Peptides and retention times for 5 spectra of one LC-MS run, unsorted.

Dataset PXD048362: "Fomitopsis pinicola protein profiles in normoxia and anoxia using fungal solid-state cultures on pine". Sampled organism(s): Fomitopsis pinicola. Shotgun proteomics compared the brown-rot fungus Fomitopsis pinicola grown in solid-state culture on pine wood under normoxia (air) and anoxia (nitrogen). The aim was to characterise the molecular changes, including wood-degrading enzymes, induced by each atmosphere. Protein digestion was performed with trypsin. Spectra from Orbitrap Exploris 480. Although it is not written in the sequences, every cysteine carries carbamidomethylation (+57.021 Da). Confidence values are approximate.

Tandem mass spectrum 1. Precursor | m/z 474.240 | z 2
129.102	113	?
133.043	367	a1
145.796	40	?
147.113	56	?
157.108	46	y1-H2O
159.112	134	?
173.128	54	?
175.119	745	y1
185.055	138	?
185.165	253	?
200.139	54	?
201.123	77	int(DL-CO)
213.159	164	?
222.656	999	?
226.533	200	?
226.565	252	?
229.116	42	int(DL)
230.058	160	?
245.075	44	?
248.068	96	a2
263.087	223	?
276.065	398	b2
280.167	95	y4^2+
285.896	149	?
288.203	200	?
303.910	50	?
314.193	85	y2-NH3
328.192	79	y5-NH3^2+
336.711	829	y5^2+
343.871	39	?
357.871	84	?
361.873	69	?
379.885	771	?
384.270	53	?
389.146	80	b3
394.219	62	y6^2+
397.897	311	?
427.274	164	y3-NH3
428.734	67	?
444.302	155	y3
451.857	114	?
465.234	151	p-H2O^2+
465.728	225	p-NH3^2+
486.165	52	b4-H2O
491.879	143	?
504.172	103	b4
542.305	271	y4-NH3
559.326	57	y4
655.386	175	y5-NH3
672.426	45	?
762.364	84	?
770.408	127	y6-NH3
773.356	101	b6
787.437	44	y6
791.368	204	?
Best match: CDLDIRR
Confidence: 99%
Retention time: 18.6 min

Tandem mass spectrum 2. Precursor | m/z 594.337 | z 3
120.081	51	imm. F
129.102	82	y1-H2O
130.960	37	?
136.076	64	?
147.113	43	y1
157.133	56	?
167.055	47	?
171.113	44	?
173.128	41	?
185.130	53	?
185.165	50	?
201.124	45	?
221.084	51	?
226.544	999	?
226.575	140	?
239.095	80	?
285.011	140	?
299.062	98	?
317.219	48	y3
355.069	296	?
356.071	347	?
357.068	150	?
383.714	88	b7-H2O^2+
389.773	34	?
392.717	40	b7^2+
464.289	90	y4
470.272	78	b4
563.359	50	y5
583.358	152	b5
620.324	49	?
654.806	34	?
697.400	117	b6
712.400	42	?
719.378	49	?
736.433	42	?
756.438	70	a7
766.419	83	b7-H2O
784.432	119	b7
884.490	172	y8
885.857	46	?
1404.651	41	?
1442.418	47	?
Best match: RIEALNSLSSFVFGLK
Confidence: 99%
Retention time: 90.8 min

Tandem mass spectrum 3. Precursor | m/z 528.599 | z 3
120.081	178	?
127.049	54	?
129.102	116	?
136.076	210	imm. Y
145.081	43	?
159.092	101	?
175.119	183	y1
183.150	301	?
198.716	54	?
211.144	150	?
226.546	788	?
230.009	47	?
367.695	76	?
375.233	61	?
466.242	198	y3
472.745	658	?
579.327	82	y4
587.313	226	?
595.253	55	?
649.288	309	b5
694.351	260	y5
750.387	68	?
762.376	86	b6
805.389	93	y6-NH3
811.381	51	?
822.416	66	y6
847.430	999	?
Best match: AYREEIQDLYQR
Confidence: 99%
Retention time: 42.8 min

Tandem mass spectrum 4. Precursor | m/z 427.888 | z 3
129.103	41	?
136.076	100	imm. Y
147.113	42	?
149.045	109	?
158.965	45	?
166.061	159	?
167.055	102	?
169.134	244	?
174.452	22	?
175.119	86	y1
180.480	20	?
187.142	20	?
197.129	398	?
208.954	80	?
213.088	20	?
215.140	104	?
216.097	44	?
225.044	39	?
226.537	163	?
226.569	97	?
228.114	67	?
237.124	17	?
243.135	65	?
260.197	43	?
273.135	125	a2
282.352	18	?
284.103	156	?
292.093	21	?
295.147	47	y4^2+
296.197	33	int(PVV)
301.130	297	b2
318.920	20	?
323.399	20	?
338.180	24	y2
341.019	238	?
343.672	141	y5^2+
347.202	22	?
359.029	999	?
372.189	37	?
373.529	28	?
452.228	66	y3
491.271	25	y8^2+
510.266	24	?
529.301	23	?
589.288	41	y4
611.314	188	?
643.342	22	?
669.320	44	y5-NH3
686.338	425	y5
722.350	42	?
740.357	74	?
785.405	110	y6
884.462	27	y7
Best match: YHPVVPHNYR
Confidence: 99%
Retention time: 17.8 min

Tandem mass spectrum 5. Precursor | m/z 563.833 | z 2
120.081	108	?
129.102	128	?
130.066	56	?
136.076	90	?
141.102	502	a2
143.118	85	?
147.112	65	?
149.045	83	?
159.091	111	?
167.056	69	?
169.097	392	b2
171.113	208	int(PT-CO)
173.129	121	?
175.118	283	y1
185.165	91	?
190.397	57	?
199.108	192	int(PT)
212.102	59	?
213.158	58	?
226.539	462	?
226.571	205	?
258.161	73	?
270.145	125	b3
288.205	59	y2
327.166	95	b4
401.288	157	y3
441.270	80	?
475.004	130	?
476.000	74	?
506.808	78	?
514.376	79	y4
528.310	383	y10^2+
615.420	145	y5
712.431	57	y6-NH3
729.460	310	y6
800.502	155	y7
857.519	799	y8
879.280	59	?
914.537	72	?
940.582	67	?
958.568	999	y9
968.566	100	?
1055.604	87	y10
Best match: APTGANTILLR
Confidence: 99%
Retention time: 43.1 min